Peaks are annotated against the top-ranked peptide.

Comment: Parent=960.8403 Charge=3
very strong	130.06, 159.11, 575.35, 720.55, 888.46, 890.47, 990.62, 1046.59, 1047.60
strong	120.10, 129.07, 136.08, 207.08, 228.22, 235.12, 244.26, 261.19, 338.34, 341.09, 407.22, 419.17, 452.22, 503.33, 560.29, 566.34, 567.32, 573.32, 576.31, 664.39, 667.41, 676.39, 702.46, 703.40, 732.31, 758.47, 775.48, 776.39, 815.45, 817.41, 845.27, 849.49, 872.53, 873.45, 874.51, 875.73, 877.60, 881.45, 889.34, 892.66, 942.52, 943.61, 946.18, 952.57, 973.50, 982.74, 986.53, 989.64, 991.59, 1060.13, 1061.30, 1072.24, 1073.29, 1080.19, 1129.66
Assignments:
407.22 → y3+
575.35 → y5+
676.39 → y6+
775.48 → y7+
890.47 → y8+
989.64 → y9+
1046.59 → y10+
946.18 → y18++
228.22 → b2+
667.41 → b6+
877.60 → b8+
990.62 → b9+
129.07 → y1-H2O+
758.47 → y7-NH3+
973.50 → b9-NH3+
849.49 → a8+
136.08 → imm(Y)
576.31 → y5+ isotope
991.59 → b9+ isotope
1047.60 → y10+ isotope
Interpretation: LNVPENPIIPYIEGDGIGVDVTPAM(+15.99)LK [40%]
Precursor neutral mass: 2879.499 Da

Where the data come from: Proteolysis was carried out with trypsin. Spectra were recorded on Orbitrap Fusion using HCD fragmentation. Fragment tolerance: 0.5 m/z.